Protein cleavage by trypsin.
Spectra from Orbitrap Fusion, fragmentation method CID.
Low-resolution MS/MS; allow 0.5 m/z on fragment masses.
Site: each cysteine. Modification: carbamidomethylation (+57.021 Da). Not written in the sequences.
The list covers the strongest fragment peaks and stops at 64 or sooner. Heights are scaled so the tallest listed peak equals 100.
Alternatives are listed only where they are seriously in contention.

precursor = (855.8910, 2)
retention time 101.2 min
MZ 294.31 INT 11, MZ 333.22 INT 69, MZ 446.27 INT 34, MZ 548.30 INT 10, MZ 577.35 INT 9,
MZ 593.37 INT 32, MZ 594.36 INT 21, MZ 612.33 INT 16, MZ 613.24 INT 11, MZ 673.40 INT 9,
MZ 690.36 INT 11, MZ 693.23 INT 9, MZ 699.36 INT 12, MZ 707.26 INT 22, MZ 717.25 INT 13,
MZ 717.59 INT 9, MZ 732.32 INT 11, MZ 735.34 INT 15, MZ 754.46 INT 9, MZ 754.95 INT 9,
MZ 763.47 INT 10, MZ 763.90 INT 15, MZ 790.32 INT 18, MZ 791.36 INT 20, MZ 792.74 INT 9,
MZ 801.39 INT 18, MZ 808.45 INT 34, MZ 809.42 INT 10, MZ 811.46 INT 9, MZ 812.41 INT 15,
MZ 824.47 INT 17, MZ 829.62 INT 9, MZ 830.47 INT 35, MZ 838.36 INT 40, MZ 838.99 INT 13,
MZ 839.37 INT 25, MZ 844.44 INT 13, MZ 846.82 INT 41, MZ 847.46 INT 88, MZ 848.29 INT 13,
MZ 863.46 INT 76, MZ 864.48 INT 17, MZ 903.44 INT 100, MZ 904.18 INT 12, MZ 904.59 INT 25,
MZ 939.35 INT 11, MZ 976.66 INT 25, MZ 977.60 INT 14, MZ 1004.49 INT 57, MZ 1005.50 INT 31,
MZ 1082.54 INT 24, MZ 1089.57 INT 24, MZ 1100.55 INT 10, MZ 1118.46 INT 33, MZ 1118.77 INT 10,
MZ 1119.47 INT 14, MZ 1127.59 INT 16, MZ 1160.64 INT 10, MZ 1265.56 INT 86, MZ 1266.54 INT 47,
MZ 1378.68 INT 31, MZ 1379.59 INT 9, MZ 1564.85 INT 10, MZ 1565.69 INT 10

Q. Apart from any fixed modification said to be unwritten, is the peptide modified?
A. Yes, record oxidation on M11.

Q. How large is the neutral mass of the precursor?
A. By the relation M = (m/z − 1.00728) × 2, M is 1709.767 Da.

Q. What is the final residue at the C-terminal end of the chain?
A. Lysine, K.

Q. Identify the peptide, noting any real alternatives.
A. NAFIFNTPDSM[Oxidation]YFK (almost certain, 99%)

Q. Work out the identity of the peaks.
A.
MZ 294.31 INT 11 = y2+, MZ 333.22 INT 69 = b3+, MZ 446.27 INT 34 = b4+, MZ 548.30 INT 10 = none, MZ 577.35 INT 9 = none,
MZ 593.37 INT 32 = b5+, MZ 594.36 INT 21 = none, MZ 612.33 INT 16 = none, MZ 613.24 INT 11 = none, MZ 673.40 INT 9 = y5-H2O+,
MZ 690.36 INT 11 = b6-NH3+, MZ 693.23 INT 9 = none, MZ 699.36 INT 12 = none, MZ 707.26 INT 22 = b6+, MZ 717.25 INT 13 = none,
MZ 717.59 INT 9 = none, MZ 732.32 INT 11 = none, MZ 735.34 INT 15 = none, MZ 754.46 INT 9 = none, MZ 754.95 INT 9 = none,
MZ 763.47 INT 10 = y12++, MZ 763.90 INT 15 = none, MZ 790.32 INT 18 = none, MZ 791.36 INT 20 = b7-NH3+, MZ 792.74 INT 9 = none,
MZ 801.39 INT 18 = none, MZ 808.45 INT 34 = b7+, MZ 809.42 INT 10 = b7+ iso1, MZ 811.46 INT 9 = none, MZ 812.41 INT 15 = none,
MZ 824.47 INT 17 = none, MZ 829.62 INT 9 = none, MZ 830.47 INT 35 = none, MZ 838.36 INT 40 = none, MZ 838.99 INT 13 = none,
MZ 839.37 INT 25 = none, MZ 844.44 INT 13 = none, MZ 846.82 INT 41 = prec-H2O++, MZ 847.46 INT 88 = none, MZ 848.29 INT 13 = none,
MZ 863.46 INT 76 = none, MZ 864.48 INT 17 = none, MZ 903.44 INT 100 = y7+, MZ 904.18 INT 12 = none, MZ 904.59 INT 25 = none,
MZ 939.35 INT 11 = none, MZ 976.66 INT 25 = none, MZ 977.60 INT 14 = none, MZ 1004.49 INT 57 = y8+, MZ 1005.50 INT 31 = y8+ iso1,
MZ 1082.54 INT 24 = none, MZ 1089.57 INT 24 = b10-H2O+, MZ 1100.55 INT 10 = y9-H2O+, MZ 1118.46 INT 33 = y9+, MZ 1118.77 INT 10 = none,
MZ 1119.47 INT 14 = none, MZ 1127.59 INT 16 = none, MZ 1160.64 INT 10 = none, MZ 1265.56 INT 86 = y10+, MZ 1266.54 INT 47 = y10+ iso1,
MZ 1378.68 INT 31 = y11+, MZ 1379.59 INT 9 = y11+ iso1, MZ 1564.85 INT 10 = b13+, MZ 1565.69 INT 10 = b13+ iso1

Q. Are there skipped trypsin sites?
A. No missed cleavages.

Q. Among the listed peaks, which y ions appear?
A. y2, y7, y8, y9, y10, y11 and y12.

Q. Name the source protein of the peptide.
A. Bromo domain-containing protein (AB1Y20_002754, A0AB34JBA4), residues 140 to 153.

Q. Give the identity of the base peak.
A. The peak at m/z 903.44 comes from y7+, that is, the last 7 residues (PDSMYFK), charge 1+.